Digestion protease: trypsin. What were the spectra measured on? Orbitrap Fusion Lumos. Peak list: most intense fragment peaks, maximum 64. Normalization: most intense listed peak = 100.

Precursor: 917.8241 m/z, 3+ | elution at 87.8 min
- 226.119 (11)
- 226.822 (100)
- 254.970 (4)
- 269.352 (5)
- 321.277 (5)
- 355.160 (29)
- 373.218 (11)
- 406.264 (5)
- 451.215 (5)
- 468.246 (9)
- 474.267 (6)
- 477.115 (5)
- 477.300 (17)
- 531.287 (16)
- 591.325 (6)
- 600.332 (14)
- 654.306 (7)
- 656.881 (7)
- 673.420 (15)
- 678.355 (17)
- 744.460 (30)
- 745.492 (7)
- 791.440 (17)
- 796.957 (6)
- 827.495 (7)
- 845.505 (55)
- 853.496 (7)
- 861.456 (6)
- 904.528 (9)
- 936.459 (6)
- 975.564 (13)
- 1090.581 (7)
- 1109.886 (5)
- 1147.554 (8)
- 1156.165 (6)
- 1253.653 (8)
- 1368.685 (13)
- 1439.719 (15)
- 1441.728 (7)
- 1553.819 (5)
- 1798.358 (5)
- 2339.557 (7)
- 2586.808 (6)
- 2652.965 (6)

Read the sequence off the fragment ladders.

Precursor m/z 917.8241, charge 3+, neutral mass 2750.450 Da.

Beginning at water plus a proton (19.018), read the y ions from the C-terminus:
y 373.218: +354.200 = an open gap
y 474.267: +101.049 = T
y 531.287: +57.020 = G
y 678.355: +147.068 = F
y 791.440: +113.085 = L/I
y 904.528: +113.088 = L/I
y 975.564: +71.036 = A
y 1090.581: +115.017 = D
y 1253.653: +163.072 = Y
y 1368.685: +115.032 = D
y 1439.719: +71.034 = A
From the final y ion to the whole peptide (MH+): 1311.74 = an open gap

The b series goes from the N-terminus, and its starting value is a proton (1.007):
b1 406.264: +405.257 = T with the terminal +304.21
b2 477.300: +71.036 = A
b4 673.420: +196.120 = a gap that could be P + V
b5 744.460: +71.040 = A
b6 845.505: +101.045 = T

From b 845.505, y 1439.719 and the neutral mass: 467.24 = an open gap

What the steps support is [TMTpro]-TA[gap 196.120]AT[gap 467.24]ADYDALLFGT[gap 354.200]; they leave the rest open. L = Leu or Ile.

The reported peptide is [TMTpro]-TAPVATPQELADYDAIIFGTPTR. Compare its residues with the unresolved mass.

196.120 = PV (calculated 196.121)
467.24 = PQEL (calculated 467.238)
354.200 = PTR (calculated 354.202)
The whole peptide comes to 2750.445 Da, against 2750.450 measured.

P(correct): 0.99
Assigned peaks:
mz,ion
226.119,internal-PQ
355.160,internal-PQE
373.218,y3
406.264,b1
468.246,internal-PQEL
474.267,y4
477.300,b2
531.287,y5
654.306,internal-PQELAD
673.420,b4
678.355,y6
744.460,b5
791.440,y7
827.495,b6-H2O
845.505,b6
904.528,y8
975.564,y9
1090.581,y10
1253.653,y11
1368.685,y12
1439.719,y13